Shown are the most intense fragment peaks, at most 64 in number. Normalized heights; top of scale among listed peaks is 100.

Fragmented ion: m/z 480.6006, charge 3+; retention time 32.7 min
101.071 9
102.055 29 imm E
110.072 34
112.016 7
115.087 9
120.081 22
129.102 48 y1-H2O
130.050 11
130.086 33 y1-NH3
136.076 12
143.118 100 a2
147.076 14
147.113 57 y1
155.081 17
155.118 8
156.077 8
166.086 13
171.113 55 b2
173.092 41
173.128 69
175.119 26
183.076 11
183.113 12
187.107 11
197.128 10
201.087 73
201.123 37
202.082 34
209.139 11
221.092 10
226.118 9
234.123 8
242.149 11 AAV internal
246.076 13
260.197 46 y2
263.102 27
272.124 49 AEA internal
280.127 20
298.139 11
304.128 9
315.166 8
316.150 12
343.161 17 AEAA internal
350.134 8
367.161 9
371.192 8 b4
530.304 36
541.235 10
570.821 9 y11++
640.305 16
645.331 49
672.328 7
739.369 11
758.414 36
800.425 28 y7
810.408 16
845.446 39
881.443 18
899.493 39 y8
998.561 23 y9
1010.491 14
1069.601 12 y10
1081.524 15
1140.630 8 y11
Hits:
#1 VAEAAVVGRPDDLK [99%]
Modifications: none
Elemental formula: C62H106N18O21
Theoretical neutral mass: 1438.7780 Da
Error: +1.4 ppm
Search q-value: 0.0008
From protein: Acetyl-coenzyme A synthetase (acsA, Q31NI7)
Location: 554-567
Species: Synechococcus elongatus
Precursor neutral mass: 1438.780 Da

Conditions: Source organism: Synechococcus elongatus PCC 7942 = FACHB-805. Conditions of this sample: strain: PCC 7942; material: isolated thylakoid membranes; genotype: wild type; medium: BG11; treatment: growth light (40 µmol photons m-2 s-1); time: 14 days. The digesting enzyme was trypsin. Instrument: Q Exactive.